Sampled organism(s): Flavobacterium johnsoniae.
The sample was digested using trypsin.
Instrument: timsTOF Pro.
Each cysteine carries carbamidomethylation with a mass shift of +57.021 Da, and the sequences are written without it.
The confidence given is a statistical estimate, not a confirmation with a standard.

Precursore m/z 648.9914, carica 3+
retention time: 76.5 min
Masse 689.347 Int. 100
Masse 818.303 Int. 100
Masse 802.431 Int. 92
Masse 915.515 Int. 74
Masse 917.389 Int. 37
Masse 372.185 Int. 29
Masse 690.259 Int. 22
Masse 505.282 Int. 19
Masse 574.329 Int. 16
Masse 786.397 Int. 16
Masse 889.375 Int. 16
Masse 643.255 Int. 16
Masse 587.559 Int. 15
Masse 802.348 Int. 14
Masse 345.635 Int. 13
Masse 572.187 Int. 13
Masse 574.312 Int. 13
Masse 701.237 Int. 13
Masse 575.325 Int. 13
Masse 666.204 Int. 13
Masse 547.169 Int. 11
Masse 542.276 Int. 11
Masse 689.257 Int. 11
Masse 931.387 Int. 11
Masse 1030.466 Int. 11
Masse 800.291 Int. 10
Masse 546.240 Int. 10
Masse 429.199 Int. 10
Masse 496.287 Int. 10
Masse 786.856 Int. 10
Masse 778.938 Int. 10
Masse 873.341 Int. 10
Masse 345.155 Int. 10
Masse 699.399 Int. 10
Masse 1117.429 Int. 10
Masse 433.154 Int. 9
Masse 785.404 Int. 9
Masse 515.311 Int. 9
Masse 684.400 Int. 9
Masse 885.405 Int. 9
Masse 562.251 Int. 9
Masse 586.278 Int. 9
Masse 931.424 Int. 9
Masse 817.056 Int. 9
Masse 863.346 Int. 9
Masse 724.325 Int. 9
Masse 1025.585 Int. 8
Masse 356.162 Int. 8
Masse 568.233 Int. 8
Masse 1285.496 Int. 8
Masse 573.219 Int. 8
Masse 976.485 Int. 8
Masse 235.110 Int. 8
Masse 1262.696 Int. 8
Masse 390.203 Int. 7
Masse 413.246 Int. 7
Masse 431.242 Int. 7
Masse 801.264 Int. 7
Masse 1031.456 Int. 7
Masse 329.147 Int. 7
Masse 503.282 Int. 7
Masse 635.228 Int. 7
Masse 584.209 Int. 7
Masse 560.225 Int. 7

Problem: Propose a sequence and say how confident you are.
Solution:
  VEDSEEEVILLDAIENK (99%)

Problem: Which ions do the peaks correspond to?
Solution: 390.203 y3, 503.282 y4, 574.312 y5, 689.347 y6, 802.431 y7, 915.515 y8, 560.225 b5, 689.257 b6, 818.303 b7, 917.389 b8, 1030.466 b9, 372.185 y3-H2O, 785.404 y7-NH3, 800.291 b7-H2O, 889.375 a8, 429.199 internal DAIE

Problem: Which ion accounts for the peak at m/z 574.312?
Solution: The signal at m/z 574.312 corresponds to y5, namely the last 5 residues (AIENK), charge 1+.

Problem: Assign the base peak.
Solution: m/z 689.347 represents y6, namely the last 6 residues (DAIENK), charge 1+.